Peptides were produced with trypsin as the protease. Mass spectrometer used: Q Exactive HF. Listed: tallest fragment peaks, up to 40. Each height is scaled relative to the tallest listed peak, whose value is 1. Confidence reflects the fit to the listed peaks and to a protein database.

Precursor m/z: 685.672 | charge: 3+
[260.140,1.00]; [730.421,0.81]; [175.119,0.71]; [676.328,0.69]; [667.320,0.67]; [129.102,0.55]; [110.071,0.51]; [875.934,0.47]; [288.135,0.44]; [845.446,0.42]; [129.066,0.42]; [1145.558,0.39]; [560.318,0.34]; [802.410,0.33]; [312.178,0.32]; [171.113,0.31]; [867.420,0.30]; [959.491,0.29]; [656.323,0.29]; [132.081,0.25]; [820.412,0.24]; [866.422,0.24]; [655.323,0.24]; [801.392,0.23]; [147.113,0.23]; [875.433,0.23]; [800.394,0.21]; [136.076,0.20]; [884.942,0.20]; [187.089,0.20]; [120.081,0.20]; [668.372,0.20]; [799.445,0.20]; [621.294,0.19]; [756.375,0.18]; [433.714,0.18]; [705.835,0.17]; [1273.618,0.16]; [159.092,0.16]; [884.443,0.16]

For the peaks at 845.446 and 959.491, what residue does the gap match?
The gap is 114.045, which matches asparagine (N), residue mass 114.043.

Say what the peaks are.
m/z 110.071: immonium H
m/z 159.092: immonium W
m/z 171.113: internal-GL
m/z 175.119: y1+
m/z 260.140: a2+
m/z 288.135: b2+
m/z 560.318: y5+
m/z 705.835: y13++
m/z 730.421: y7+
m/z 820.412: y15++
m/z 845.446: y8+
m/z 875.433: y16-H2O++
m/z 875.934: y16-NH3++
m/z 884.443: y16++
m/z 884.942: y16++ iso1
m/z 959.491: y9+
m/z 1145.558: y11+
m/z 1273.618: y12+

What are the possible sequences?
TWQKTHQGENN(+0.98)GLANSIR - 0.98

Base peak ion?
m/z 260.140 is due to a2+, that is, the first 2 residues (TW), charge 1+, minus CO.